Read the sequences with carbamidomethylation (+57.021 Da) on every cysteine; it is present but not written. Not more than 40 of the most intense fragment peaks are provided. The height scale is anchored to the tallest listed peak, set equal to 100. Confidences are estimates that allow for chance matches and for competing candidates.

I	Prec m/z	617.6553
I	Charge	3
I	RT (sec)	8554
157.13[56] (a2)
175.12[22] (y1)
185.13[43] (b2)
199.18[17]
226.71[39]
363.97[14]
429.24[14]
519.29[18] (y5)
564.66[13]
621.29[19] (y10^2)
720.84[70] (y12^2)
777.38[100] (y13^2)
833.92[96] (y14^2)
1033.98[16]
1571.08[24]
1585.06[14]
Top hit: ALLLAQWAWQEGSVTR + a sodium ion in place of a proton (+21.982 Da) (site open), tentative, 40%

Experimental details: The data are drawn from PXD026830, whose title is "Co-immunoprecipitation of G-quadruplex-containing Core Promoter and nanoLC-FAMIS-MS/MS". Source organism: Homo sapiens. Sample details: strain: HEK293T; material: nuclear extract; extract: pull-down with biotinylated G4-containing core promoter DNA; treatment: TMPyP4; dose: 20 µM. Proteolytic enzyme: trypsin. Acquisition: HCD on Orbitrap Exploris 480.